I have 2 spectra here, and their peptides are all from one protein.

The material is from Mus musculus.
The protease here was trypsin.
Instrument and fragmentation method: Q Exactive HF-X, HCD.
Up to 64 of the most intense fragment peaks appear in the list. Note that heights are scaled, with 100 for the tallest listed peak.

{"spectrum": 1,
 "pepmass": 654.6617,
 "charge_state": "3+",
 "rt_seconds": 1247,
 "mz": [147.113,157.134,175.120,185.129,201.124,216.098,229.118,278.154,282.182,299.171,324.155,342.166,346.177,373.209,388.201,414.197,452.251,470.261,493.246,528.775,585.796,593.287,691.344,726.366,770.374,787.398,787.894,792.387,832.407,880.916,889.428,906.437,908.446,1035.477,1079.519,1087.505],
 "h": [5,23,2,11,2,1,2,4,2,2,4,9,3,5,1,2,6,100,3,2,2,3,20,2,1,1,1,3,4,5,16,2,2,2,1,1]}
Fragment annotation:
147.113	y1
278.154	y2
493.246	y4
691.344	y6
346.177	y6^2+
792.387	y7
906.437	y8
1035.477	y9
832.407	y14^2+
889.428	y15^2+
593.287	y15^3+
185.129	b2
299.171	b3
528.775	b9^2+
585.796	b10^2+
388.201	y3-18
880.916	y15-17^2+
726.366	b13-18^2+
770.374	b14-17^2+
157.134	a2
216.098	SQ internal
414.197	NTPT internal
Match: ALNSQRKEENTPTSQMK
Conf.: 99%

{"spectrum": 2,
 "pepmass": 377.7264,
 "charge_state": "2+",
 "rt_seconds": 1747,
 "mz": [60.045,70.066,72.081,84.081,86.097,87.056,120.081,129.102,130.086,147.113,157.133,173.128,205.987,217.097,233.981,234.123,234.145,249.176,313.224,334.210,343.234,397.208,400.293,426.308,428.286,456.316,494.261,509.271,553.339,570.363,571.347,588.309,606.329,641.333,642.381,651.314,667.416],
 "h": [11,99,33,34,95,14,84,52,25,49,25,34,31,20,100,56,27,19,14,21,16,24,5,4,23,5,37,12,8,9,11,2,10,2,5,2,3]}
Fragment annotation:
147.113	y1
343.234	y3
456.316	y4
570.363	y5
667.416	y6
334.210	y6^2+
509.271	b5
129.102	y1-18
130.086	y1-17
553.339	y5-17
60.045	a1
70.066	P immonium
72.081	V immonium
84.081	K-17 immonium
86.097	L/I immonium
87.056	N immonium
Match: SPNLPVK
Conf.: 99%

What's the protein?
Terminal uridylyltransferase 4 (Tut4, B2RX14).